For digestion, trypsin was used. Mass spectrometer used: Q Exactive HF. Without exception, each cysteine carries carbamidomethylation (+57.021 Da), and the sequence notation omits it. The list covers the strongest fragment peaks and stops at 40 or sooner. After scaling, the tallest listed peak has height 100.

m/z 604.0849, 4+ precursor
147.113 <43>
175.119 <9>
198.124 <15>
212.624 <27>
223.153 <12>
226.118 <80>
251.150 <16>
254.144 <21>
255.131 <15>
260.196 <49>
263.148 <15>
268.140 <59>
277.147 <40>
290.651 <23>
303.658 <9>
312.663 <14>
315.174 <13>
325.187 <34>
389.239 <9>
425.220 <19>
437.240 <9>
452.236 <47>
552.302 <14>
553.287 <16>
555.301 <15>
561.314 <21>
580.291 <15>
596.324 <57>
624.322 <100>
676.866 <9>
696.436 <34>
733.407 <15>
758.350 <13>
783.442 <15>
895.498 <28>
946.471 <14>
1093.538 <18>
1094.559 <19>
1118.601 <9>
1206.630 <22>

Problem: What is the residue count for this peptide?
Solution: Peptide length = 21 residues.

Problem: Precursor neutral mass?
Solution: 2412.310 Da, obtained as 4 × (m/z − 1.00728).

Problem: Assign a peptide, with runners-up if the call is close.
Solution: {"RASHTAPQVLFSHREPPLELK": 0.99}

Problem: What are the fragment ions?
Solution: 147.11 -> y1, 198.12 -> int. PQ-CO, 226.12 -> int. PQ, 260.20 -> y2, 268.14 -> b5-H2O++, 277.15 -> b5++, 303.66 -> b6-H2O++, 312.66 -> b6++, 315.17 -> b3, 325.19 -> int. PQV, 389.24 -> y3, 425.22 -> b8++, 437.24 -> int. EPPL, 452.24 -> b4, 553.29 -> b5, 596.32 -> b11-NH3++, 624.32 -> b6, 676.87 -> y11++, 696.44 -> y6, 733.41 -> y12++, 895.50 -> y15++

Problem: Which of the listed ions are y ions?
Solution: y1, y2, y3, y6, y11, y12 and y15.

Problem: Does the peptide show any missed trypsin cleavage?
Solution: The count is 2, after R1 and R14.

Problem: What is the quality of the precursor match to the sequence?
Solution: Using the theoretical m/z of 604.0829, one obtains an error of +3.3 ppm.

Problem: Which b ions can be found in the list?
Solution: b3, b4, b5, b6 and b8.